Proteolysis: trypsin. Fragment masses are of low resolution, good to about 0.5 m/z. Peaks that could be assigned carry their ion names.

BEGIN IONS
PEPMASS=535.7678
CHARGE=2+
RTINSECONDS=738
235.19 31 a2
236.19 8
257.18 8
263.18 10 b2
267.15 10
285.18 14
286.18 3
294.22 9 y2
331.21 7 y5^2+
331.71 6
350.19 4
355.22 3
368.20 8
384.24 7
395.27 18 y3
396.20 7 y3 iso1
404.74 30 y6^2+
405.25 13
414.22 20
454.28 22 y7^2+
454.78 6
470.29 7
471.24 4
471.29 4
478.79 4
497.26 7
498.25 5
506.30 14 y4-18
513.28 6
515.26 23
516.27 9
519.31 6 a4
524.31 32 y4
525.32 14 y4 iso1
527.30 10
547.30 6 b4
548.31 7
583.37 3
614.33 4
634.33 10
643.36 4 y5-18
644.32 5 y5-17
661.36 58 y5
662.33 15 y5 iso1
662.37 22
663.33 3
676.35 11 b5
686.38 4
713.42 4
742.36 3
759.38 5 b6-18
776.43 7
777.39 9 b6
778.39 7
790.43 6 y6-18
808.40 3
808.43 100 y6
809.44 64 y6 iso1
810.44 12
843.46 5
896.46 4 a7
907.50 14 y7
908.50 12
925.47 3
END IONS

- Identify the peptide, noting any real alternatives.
  YVFHETFK
Posterior probability: 99%

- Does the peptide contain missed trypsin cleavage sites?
  There are none.